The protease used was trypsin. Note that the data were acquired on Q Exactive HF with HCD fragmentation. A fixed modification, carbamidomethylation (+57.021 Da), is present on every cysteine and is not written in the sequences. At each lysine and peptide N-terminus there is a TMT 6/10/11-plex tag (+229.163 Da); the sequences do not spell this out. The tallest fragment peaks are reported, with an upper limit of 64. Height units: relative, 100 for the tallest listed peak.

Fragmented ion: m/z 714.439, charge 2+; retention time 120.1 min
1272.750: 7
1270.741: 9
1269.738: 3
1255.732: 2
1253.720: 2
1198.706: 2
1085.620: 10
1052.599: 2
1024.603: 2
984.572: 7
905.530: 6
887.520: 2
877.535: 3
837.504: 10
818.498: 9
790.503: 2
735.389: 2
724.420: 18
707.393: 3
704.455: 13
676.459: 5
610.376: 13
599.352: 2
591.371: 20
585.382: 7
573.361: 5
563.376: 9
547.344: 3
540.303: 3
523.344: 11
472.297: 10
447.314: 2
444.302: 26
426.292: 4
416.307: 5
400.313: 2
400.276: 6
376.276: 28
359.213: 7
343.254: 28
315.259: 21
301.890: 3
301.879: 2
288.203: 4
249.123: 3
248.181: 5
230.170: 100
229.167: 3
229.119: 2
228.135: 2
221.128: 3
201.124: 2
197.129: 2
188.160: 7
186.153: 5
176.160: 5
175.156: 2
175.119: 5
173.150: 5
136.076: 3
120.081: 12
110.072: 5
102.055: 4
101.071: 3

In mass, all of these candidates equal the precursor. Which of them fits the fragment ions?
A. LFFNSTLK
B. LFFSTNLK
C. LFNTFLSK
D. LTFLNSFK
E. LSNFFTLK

The peptide is LTFLNSFK (D).

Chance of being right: 0.99
Peak assignments: 120.081 -> imm F, 221.128 -> int TF-CO, 228.135 -> int LN, 230.170 -> cleaved tag, 249.123 -> int TF, 315.259 -> a1, 343.254 -> b1, 376.276 -> y1, 416.307 -> a2, 426.292 -> b2-H2O, 444.302 -> b2, 523.344 -> y2, 563.376 -> a3, 573.361 -> b3-H2O, 591.371 -> b3, 610.376 -> y3, 676.459 -> a4, 704.455 -> b4, 707.393 -> y4-NH3, 724.420 -> y4, 790.503 -> a5, 818.498 -> b5, 837.504 -> y5, 877.535 -> a6, 887.520 -> b6-H2O, 905.530 -> b6, 984.572 -> y6, 1024.603 -> a7, 1052.599 -> b7, 1085.620 -> y7